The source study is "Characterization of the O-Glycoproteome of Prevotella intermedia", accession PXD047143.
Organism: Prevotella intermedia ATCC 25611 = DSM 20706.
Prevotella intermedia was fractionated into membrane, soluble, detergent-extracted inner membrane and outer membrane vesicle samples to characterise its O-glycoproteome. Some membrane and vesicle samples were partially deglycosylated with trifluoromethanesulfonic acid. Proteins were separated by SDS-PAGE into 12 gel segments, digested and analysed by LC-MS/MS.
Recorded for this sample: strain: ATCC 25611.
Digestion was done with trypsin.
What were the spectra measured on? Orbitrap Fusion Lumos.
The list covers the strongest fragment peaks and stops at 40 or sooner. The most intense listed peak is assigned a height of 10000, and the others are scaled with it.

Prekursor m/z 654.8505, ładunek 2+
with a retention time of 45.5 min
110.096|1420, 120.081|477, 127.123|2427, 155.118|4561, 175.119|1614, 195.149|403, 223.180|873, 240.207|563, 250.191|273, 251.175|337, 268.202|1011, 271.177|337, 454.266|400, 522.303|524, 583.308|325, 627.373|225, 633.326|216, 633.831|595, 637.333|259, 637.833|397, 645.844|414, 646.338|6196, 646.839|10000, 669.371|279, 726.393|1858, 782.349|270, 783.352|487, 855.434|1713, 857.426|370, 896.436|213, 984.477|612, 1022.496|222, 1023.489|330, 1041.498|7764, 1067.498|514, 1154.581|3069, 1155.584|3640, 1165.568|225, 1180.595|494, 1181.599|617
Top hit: [+26.0157]-KLGEEGFSFLR (confidence 0.90)
Modified residues: an acetaldehyde adduct on the N-terminus
Explained intensity: 69%
Cleavages seen: 8 of 10
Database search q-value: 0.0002
Order not fixed by the main ion series: S8-L10
Peak identities: y9 = 1041.50; precursor-17^2+ = 646.34; b1 = 155.12; y10 iso1 = 1155.58; y10 = 1154.58; a1 = 127.12; y6 = 726.39; y7 = 855.43; y1 = 175.12; b2 = 268.20; y8 = 984.48; a2 = 240.21; y4 = 522.30; Imm-F = 120.08; precursor-18^2+ = 645.84; b4 = 454.27; y2-17 = 271.18; b2-17 = 251.18; y9-18 = 1023.49; b5 = 583.31; y5 = 669.37; b2-18 = 250.19